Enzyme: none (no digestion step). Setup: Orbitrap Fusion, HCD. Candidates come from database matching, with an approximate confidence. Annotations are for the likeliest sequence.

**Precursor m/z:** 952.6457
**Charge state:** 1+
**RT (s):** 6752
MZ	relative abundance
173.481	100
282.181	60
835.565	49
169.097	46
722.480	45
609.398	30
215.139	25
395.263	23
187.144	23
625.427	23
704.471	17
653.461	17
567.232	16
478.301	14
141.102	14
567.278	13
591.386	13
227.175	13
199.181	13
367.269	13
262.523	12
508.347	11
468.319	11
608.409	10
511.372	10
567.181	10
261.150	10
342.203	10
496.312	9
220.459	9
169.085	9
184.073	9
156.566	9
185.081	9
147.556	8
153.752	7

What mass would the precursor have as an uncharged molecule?
951.638 Da; that is (m/z − 1.00728) times 1.

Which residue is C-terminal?
V, valine.

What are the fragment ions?
- 625.427: y6
- 215.139: b2 +TI
- 496.312: b5 +LPA
- 609.398: b6 +I
- 722.480: b7 +I
- 835.565: b8 +L
- 478.301: b5-H2O
- 591.386: b6-H2O
- 704.471: b7-H2O
- 187.144: a2
- 468.319: a5
- 282.181: internal-LPA
- 395.263: internal-ILPA
- 508.347: internal-PAIIL

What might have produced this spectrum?
TILPAIILV, probability 99%